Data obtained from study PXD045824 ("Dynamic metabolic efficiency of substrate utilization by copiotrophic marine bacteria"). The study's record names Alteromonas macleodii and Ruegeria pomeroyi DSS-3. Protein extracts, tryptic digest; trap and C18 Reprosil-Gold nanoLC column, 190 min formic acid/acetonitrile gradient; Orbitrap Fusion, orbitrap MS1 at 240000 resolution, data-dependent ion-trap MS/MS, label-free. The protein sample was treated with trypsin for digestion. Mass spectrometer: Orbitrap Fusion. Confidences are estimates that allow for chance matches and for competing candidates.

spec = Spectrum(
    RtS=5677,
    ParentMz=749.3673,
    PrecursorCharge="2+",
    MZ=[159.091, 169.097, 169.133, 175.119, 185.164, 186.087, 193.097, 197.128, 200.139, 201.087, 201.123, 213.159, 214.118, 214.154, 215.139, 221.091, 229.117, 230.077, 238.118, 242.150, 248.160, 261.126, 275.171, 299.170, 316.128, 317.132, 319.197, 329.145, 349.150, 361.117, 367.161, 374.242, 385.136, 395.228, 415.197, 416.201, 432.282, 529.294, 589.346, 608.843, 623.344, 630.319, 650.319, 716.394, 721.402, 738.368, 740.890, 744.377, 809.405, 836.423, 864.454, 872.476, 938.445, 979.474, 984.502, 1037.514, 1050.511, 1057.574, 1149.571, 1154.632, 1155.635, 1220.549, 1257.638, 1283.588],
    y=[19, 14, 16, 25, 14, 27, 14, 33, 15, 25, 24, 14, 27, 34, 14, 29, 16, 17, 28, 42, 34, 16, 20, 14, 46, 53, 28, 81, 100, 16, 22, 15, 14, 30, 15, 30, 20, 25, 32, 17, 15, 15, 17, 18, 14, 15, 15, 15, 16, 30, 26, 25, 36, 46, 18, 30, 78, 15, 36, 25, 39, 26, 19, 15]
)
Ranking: {"YGQVADTLCDIATK": 0.99}
Modified residues: none
Elemental formula: C64H104N16O23S
Calculated monoisotopic mass: 1496.7181 Da
Precursor mass error: +1.3 ppm
Share of listed intensity explained: 29%
Bond coverage: 9 of 13
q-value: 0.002
Precursor neutral mass: 1496.720 Da
Residues whose order the peaks leave open: Y1-G2, T7-L8, C9-D10, T13-K14
Fragment ions:
* 248.160 = y2+
* 319.197 = y3+
* 432.282 = y4+
* 650.319 = y6+
* 864.454 = y8+
* 979.474 = y9+
* 1050.511 = y10+
* 1149.571 = y11+
* 221.091 = b2+
* 349.150 = b3+
* 529.294 = y5-H2O+
* 630.319 = y12-H2O++
* 193.097 = a2+
* 299.170 = int QVA